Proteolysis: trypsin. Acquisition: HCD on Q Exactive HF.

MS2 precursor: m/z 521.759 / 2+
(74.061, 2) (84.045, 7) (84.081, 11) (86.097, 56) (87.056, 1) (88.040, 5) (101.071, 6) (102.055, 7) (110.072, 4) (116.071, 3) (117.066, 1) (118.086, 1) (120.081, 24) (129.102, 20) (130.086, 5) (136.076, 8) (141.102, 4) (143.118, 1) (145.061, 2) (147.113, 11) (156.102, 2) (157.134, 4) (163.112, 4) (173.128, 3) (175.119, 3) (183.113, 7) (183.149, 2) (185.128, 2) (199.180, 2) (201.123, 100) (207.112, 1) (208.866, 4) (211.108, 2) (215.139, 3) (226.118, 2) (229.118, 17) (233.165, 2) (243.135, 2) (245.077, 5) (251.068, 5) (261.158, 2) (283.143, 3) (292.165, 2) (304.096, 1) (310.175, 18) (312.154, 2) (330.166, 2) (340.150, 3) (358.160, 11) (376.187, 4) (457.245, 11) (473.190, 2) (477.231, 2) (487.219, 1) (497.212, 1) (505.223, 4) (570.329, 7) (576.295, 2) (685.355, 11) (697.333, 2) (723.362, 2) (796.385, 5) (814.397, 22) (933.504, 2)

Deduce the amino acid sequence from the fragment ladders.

The precursor appears at m/z 521.759 with charge 2+; its neutral mass is 1041.503 Da.

Series: y; read from: C-terminus; start: water plus a proton (19.018):
y1 147.113: +128.095 = K
y2 310.175: +163.062 = Y
y3 457.245: +147.070 = F
y4 570.329: +113.084 = L/I
y5 685.355: +115.026 = D
y6 814.397: +129.042 = E
Whole peptide (MH+) minus the last y ion: 228.11 = perhaps D + L/I, or E + V (order unknown)

b series from the N-terminal end, starting value H+ (1.007):
b2 229.118: +228.111 = perhaps D + L/I, or E + V, or M + P (order unknown)
b3 358.160: +129.042 = E
b4 473.190: +115.030 = D

Putting the steps together: [228.111 Da]EDLFYK. This is not a full sequence. Any L could be I.

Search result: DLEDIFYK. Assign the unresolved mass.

DL weighs 228.111, for the gap of 228.111.
The whole peptide comes to 1041.502 Da, against 1041.503 measured.

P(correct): 0.99
Fragment matches: [(201.123, "a2"), (86.097, "immonium L/I"), (120.081, "immonium F"), (814.397, "y6"), (129.102, "y1-H2O"), (310.175, "y2"), (229.118, "b2"), (147.113, "y1"), (358.160, "b3"), (457.245, "y3"), (685.355, "y5"), (84.081, "immonium K-NH3"), (136.076, "immonium Y"), (84.045, "immonium E-H2O"), (102.055, "immonium E"), (570.329, "y4"), (130.086, "y1-NH3"), (796.385, "y6-H2O"), (88.040, "a1"), (245.077, "int(ED)"), (376.187, "int(DIF)"), (215.139, "int(LE-CO)"), (340.150, "b3-H2O"), (261.158, "int(IF)"), (292.165, "y2-H2O"), (243.135, "int(LE)"), (233.165, "int(IF-CO)"), (473.190, "b4"), (330.166, "a3"), (211.108, "b2-H2O")]